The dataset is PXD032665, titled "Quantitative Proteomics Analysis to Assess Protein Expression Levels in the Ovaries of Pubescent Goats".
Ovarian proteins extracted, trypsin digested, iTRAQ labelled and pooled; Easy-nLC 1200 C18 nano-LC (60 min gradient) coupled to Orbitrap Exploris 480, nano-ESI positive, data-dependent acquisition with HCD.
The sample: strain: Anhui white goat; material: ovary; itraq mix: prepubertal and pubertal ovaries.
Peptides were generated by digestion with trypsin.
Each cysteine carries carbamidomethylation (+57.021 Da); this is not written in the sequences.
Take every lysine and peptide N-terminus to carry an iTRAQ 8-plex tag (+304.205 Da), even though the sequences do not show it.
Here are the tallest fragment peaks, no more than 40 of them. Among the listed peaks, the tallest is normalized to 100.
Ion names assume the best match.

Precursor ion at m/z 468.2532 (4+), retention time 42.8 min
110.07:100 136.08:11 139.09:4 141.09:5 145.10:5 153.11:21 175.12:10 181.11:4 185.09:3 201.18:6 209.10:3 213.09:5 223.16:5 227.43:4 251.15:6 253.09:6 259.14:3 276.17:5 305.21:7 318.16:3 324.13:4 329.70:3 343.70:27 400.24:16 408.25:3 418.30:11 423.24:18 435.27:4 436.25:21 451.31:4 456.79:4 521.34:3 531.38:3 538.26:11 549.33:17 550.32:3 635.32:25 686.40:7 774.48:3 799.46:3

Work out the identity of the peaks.
110.07 [imm(H)], 343.70 [b(3) 2+], 635.32 [y(5)], 436.25 [b(1)], 423.24 [y(3)], 549.33 [b(2)], 400.24 [b(4) 2+], 538.26 [y(4)], 175.12 [y(1)], 686.40 [b(3)], 253.09 [internal-HD], 251.15 [internal-IH], 213.09 [internal-DP], 223.16 [internal-IH-CO], 276.17 [y(2)], 181.11 [internal-AH-CO], 456.79 [b(5) 2+], 324.13 [internal-AHD], 185.09 [internal-DP-CO], 318.16 [y(5) 2+], 209.10 [internal-AH], 521.34 [a(2)], 408.25 [a(1)], 259.14 [y(2)-NH3]

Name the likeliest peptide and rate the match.
* MIHLLAHDPDFTR: confident, 99%

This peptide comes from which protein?
PDS5 cohesin associated factor A (PDS5A, A0A452G6A0), residues 1005 to 1017 (other genes whose proteins hold it: 1).

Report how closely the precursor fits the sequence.
That is an error of -2.0 ppm, since the calculated m/z is 468.2541.

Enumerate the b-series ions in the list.
b1, b2, b3, b4 and b5.